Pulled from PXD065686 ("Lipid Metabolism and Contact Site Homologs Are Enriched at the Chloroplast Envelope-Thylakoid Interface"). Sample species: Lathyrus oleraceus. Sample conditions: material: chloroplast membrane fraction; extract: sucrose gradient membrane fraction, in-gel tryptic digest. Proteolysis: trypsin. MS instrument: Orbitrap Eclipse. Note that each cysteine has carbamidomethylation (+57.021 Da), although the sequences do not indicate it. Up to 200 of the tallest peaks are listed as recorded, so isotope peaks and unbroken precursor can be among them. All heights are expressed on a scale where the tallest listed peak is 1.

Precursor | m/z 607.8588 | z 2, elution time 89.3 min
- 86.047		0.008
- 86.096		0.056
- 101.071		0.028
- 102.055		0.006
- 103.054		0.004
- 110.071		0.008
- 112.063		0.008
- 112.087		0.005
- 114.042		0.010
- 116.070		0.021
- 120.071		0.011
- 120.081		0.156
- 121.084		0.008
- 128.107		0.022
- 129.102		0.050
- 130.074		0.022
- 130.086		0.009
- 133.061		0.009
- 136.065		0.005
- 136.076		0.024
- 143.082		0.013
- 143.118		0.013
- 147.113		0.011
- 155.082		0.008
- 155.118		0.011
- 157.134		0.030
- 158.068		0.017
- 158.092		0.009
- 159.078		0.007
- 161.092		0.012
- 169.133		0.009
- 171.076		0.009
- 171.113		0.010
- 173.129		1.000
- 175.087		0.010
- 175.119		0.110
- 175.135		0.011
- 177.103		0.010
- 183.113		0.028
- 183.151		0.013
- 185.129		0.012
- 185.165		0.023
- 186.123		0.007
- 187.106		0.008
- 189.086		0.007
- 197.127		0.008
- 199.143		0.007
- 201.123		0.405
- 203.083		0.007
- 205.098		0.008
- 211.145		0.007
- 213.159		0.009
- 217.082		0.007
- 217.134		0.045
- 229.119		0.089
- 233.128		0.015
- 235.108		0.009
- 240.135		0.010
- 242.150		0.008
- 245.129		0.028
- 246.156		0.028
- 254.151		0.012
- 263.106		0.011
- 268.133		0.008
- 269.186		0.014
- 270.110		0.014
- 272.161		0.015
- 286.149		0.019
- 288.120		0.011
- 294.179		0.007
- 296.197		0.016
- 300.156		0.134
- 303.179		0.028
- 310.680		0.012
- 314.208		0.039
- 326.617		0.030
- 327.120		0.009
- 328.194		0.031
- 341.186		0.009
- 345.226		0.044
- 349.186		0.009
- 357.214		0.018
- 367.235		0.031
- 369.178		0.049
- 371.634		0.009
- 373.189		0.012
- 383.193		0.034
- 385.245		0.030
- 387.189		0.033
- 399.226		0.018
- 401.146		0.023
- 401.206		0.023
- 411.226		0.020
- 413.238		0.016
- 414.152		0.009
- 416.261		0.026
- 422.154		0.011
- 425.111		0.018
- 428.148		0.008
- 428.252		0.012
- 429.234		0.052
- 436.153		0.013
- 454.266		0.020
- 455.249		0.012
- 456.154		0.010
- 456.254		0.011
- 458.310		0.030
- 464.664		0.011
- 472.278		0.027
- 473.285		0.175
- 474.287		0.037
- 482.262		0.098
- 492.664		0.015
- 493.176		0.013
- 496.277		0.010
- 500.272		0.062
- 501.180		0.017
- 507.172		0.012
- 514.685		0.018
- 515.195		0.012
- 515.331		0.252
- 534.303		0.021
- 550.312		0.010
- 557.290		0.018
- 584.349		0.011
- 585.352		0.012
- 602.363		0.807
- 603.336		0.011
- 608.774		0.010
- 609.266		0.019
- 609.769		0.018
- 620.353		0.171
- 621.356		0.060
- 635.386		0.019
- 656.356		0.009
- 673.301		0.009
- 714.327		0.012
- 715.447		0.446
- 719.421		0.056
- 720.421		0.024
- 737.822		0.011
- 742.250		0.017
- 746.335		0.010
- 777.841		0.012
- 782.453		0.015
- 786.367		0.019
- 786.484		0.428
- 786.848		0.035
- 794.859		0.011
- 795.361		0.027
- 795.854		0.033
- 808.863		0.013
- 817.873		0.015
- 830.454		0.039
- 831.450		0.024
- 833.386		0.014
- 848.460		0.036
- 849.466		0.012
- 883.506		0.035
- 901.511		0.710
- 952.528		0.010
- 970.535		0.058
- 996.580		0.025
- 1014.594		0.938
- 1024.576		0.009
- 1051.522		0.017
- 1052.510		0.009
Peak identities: 86.10 (immonium L/I), 112.09 (immonium R-NH3), 143.12 (internal-GI-CO), 157.13 (internal-AI-CO), 158.09 (y1-NH3), 171.11 (internal-GI), 173.13 (a2), 175.12 (y1), 183.11 (b2-H2O), 185.13 (internal-AI), 185.17 (internal-VL-CO), 201.12 (b2), 213.16 (internal-VL), 229.12 (internal-LD), 246.16 (y2), 254.15 (internal-AIS-H2O), 272.16 (internal-AIS), 296.20 (b3-H2O), 300.16 (internal-LDA), 314.21 (b3), 345.23 (y3), 357.21 (internal-SGIV), 387.19 (internal-DAIS), 399.23 (internal-VLDA), 411.23 (b4-H2O), 413.24 (internal-LDAI), 429.23 (b4), 458.31 (y4), 472.28 (a5), 482.26 (b5-H2O), 500.27 (b5), 515.33 (y5), 584.35 (y6-H2O), 602.36 (y6), 715.45 (y7), 786.48 (y8), 883.51 (y9-H2O), 901.51 (y9), 996.58 (y10-H2O), 1014.59 (y10)
Match: TVLDAISGIVAR
ID confidence: firm
Elemental formula: C53H95N15O17
Monoisotopic mass: 1213.7030 Da
Precursor mass error: +0.0 ppm
Share of listed intensity explained: 71%
Bond coverage: 10 of 11
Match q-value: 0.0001
Protein match: Uncharacterized protein (KIW84_076701, A0A9D4W0K0)
Taxon: Pisum sativum
Order not shown by the fragments: T1-V2